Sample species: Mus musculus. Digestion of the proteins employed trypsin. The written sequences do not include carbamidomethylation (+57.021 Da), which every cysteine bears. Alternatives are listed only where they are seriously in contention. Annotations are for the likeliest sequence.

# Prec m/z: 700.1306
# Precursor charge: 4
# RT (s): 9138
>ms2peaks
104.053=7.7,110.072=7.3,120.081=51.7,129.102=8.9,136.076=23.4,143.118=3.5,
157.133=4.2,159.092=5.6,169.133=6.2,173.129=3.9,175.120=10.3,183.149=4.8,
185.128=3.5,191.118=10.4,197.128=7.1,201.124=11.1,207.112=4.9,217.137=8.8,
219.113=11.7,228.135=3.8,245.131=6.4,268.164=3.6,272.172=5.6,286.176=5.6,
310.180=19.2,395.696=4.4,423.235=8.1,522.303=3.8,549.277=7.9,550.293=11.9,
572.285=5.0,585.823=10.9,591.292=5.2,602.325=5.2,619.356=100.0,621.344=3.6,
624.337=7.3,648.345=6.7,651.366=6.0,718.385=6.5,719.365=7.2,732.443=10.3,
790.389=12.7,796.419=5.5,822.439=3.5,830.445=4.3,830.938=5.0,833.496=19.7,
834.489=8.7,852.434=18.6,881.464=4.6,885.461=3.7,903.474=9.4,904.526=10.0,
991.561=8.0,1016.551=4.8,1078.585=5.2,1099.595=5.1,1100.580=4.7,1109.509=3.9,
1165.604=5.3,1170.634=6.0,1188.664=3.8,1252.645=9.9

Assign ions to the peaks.
104.053 = Imm-M, 120.081 = Imm-F, 157.133 = internal AL-CO, 169.133 = internal PV-CO, 173.129 = internal IS-CO, 175.120 = y1, 185.128 = internal AL, 191.118 = a2, 197.128 = internal PV, 201.124 = internal IS, 217.137 = internal LM-CO, 219.113 = b2, 245.131 = internal LM, 268.164 = internal LTA-H2O, 286.176 = internal LTA, 310.180 = y5++, 423.235 = y3, 522.303 = y4, 591.292 = b6, 602.325 = y5-NH3, 619.356 = y5, 719.365 = b7, 732.443 = y6, 790.389 = b8, 796.419 = y15-H2O++, 833.496 = y7, 885.461 = b9-H2O, 903.474 = b9, 904.526 = y8, 991.561 = y9, 1016.551 = b10, 1078.585 = y10, 1099.595 = b11-H2O, 1100.580 = b11-NH3, 1165.604 = y11, 1170.634 = b12-H2O, 1188.664 = b12, 1252.645 = y12

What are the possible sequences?
FALGMAQALLTALMISSSSATLPVTFR, probability 99%

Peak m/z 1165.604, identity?
At m/z 1165.604: y11, corresponding to the last 11 residues (SSSATLPVTFR), charge 1+.

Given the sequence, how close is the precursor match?
We calculate m/z 700.1302, so the error is +0.5 ppm.